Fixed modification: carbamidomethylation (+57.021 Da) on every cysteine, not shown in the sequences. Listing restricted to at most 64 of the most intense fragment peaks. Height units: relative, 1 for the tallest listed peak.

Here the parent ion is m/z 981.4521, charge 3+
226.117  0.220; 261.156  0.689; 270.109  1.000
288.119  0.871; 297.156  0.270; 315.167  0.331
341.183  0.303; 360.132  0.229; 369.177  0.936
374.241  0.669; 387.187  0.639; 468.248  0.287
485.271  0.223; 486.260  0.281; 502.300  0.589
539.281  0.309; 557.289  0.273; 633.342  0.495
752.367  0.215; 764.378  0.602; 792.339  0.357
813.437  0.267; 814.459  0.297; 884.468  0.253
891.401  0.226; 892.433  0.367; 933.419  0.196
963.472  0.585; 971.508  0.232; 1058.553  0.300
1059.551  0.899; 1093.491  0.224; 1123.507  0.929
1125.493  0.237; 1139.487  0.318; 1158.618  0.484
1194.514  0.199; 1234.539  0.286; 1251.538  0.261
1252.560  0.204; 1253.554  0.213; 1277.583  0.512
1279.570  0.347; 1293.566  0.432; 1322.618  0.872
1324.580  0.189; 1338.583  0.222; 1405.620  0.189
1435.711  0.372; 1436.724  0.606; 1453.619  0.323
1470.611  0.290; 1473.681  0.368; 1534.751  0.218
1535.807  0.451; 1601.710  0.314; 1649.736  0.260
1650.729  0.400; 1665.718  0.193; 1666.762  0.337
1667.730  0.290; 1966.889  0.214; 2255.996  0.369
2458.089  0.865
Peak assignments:
  261.16 y2
  270.11 b3-H2O
  288.12 b3
  341.18 internal KDP
  360.13 internal AQC
  369.18 b4-H2O
  374.24 y3
  387.19 b4
  468.25 b5-H2O
  485.27 y4-NH3
  486.26 b5
  502.30 y4
  539.28 b6-H2O
  557.29 b6
  633.34 y5
  764.38 y6
  892.43 y7
  963.47 y8
  1123.51 y9
  1234.54 y10-NH3
  1293.57 b13
  1322.62 y11
  1453.62 y12
  1649.74 y14
  1650.73 y14 isotope
Best candidate: GETVVAMASM[+15.9949]GKDPVMAQCAQMMQLNK [weak]; GETVVAM[+15.9949]ASMGKDPVMAQCAQMMQLNK [very weak]; GETVVAMASMGKDPVM[+15.9949]AQCAQMMQLNK [very weak]
Too few site-determining ions to place the modification firmly.
Protein match: Rieske domain-containing protein (SMACR_09295, A0A8S9A1D5)
Observed mass: 2941.334 Da

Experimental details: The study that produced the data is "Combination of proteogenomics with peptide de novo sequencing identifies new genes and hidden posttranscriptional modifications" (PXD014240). Sample organism: Sordaria macrospora. The sample: strain: R19027 (wild type); genotype: wild type; genome: PRJNA391581; material: mycelium; time: 7 days; medium: BMM liquid medium; method: trypsin digestion, pH 8. Proteins were cut into peptides with trypsin.